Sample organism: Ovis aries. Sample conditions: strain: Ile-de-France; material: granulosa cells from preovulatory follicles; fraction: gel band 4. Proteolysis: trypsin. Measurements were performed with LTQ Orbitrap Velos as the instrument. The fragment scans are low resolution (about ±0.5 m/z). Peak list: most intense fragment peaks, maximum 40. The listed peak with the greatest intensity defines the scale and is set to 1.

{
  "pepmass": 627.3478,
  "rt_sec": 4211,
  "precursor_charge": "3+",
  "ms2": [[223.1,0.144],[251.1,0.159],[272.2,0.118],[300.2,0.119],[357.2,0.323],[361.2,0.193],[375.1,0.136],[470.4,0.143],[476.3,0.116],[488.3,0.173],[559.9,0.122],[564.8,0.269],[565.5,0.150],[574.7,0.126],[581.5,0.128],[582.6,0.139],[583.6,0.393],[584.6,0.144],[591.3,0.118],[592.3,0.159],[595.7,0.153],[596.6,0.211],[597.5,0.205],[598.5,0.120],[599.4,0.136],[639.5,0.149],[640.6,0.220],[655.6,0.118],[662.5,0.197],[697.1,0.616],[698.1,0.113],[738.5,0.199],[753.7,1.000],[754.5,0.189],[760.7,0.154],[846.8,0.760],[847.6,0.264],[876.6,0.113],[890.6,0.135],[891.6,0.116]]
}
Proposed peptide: STWLILHYKVYDLTK
Probability: 99%
Elemental formula: C91H138N20O23
Precursor error: -1.5 ppm
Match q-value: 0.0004
Residues the ladder does not order: S1-T2, L6-K9, L13-K15
Fragment ions:
361.2 → y3
476.3 → y4
639.5 → y5
738.5 → y6
640.6 → y10^2+
697.1 → y11^2+
753.7 → y12^2+
846.8 → y13^2+
375.1 → b3
488.3 → b4
760.7 → b12^2+
357.2 → b3-H2O
470.4 → b4-H2O
583.6 → y9^2+ or b5-H2O